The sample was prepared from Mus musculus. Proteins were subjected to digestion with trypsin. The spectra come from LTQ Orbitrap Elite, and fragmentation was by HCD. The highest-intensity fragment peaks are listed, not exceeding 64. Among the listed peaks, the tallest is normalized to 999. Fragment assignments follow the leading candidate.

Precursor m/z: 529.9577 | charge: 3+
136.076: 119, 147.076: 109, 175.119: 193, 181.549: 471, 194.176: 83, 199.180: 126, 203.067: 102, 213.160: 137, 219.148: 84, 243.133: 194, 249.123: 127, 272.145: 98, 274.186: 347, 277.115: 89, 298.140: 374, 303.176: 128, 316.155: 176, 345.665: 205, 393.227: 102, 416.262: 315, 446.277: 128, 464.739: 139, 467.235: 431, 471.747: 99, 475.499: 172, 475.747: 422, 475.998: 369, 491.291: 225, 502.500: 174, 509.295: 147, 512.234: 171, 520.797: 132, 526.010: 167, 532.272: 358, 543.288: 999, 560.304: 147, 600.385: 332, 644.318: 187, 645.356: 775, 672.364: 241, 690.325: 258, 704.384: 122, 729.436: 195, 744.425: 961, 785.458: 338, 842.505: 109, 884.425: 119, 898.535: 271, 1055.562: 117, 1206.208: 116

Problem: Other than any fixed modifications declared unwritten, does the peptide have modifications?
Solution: Yes. On the peptide: oxidation on M9.

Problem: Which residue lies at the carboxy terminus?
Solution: The residue is arginine (R).

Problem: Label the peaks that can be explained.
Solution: 543.288 (y5); 274.186 (y2); 785.458 (b7); 898.535 (b8); 690.325 (y6); 672.364 (b6); 345.665 (y6++); 175.119 (y1); 446.277 (b4); 393.227 (b7++); 272.145 (y5++)

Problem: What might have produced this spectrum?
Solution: KLGFPEIIM(+15.99)PGDVR - almost certain

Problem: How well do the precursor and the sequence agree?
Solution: The deviation from the calculated m/z of 529.9570 is +1.4 ppm.

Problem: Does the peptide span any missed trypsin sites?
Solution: The chain stayed uncut after K1, which makes 1.

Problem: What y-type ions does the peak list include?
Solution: y1, y2, y5 and y6.